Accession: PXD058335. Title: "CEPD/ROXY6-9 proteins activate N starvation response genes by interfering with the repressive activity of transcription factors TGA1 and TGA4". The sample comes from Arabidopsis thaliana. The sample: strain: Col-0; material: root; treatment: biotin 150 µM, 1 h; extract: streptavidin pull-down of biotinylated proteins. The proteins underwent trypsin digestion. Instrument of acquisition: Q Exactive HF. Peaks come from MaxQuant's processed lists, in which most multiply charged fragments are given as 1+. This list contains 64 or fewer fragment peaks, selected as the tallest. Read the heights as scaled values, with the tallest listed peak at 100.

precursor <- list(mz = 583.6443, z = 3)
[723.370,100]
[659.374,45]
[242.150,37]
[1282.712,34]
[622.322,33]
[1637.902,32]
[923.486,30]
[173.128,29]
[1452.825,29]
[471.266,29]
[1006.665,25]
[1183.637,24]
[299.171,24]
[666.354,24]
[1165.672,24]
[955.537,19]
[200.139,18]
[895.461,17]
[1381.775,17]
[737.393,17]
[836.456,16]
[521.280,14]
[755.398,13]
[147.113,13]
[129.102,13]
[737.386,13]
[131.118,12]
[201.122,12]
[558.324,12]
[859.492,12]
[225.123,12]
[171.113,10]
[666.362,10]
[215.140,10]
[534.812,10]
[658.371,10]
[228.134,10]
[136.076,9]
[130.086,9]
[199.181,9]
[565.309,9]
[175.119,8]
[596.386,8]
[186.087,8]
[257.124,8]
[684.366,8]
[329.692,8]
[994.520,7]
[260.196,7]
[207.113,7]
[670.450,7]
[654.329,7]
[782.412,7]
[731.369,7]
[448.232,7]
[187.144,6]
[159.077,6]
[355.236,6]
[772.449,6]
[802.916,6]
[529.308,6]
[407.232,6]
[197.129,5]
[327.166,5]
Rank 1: IQLGQGSAASITTNM[+15.9949]LK
Estimated confidence: firm, 99%
PTMs: oxidation on M15; Formula: C73H129N21O26S; Theoretical neutral mass: 1747.9138 Da; Precursor error: -1.6 ppm; Intensity explained: 46%; Bond coverage: 11 of 16; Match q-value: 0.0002
Peaks accounted for:
[723.370,100] "y6"
[659.374,45] "y6-CH4SO"
[242.150,37] "b2"
[1282.712,34] "unassigned"
[622.322,33] "y5"
[1637.902,32] "unassigned"
[923.486,30] "y8"
[173.128,29] "unassigned"
[1452.825,29] "unassigned"
[471.266,29] "unassigned"
[1006.665,25] "unassigned"
[1183.637,24] "unassigned"
[299.171,24] "int QLG"
[666.354,24] "b7-H2O"
[1165.672,24] "unassigned"
[955.537,19] "unassigned"
[200.139,18] "unassigned"
[895.461,17] "b10-H2O"
[1381.775,17] "unassigned"
[737.393,17] "b8-H2O"
[836.456,16] "y7"
[521.280,14] "unassigned"
[755.398,13] "b8"
[147.113,13] "y1"
[129.102,13] "y1-H2O"
[737.386,13] "unassigned"
[131.118,12] "unassigned"
[201.122,12] "unassigned"
[558.324,12] "y5-CH4SO"
[859.492,12] "y8-CH4SO"
[225.123,12] "b2-NH3"
[171.113,10] "unassigned"
[666.362,10] "unassigned"
[215.140,10] "unassigned"
[534.812,10] "unassigned"
[658.371,10] "unassigned"
[228.134,10] "unassigned"
[136.076,9] "unassigned"
[130.086,9] "y1-NH3"
[199.181,9] "unassigned"
[565.309,9] "unassigned"
[175.119,8] "unassigned"
[596.386,8] "unassigned"
[186.087,8] "unassigned"
[257.124,8] "unassigned"
[684.366,8] "b7"
[329.692,8] "unassigned"
[994.520,7] "y9"
[260.196,7] "y2"
[207.113,7] "unassigned"
[670.450,7] "unassigned"
[654.329,7] "unassigned"
[782.412,7] "unassigned"
[731.369,7] "unassigned"
[448.232,7] "unassigned"
[187.144,6] "unassigned"
[159.077,6] "unassigned"
[355.236,6] "b3"
[772.449,6] "unassigned"
[802.916,6] "unassigned"
[529.308,6] "unassigned"
[407.232,6] "y3"
[197.129,5] "unassigned"
[327.166,5] "unassigned"